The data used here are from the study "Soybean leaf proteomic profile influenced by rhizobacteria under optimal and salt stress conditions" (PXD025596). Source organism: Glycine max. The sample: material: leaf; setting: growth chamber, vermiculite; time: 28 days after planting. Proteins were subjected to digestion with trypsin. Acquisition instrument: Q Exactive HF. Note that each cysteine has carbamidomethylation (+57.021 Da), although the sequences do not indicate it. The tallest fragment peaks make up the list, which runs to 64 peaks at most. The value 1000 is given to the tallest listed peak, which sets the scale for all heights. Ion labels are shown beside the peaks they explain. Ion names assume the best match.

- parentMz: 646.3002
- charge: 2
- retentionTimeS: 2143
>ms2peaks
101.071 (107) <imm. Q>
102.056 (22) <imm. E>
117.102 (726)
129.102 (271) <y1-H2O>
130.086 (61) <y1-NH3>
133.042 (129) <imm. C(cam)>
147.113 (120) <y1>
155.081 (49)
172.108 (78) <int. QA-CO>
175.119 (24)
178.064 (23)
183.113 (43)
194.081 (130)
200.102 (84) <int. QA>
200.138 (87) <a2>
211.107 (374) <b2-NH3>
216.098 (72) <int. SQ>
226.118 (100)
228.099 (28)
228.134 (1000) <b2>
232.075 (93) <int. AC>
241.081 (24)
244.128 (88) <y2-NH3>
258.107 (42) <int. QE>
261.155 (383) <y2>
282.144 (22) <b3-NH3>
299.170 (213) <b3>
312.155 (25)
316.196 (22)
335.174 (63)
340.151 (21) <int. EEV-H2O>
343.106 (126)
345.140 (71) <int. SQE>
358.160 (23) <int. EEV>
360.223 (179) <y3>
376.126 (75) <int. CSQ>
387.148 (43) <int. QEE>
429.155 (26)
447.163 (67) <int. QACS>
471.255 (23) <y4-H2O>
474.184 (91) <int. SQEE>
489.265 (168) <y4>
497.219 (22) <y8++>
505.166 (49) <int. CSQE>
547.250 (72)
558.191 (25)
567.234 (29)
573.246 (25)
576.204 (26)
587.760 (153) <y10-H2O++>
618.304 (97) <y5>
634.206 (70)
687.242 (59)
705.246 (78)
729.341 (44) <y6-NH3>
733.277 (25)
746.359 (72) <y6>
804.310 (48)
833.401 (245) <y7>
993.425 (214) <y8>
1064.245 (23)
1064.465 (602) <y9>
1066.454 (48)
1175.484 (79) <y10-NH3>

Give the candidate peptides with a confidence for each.
VQACSQEEVNK
Conf.: 0.99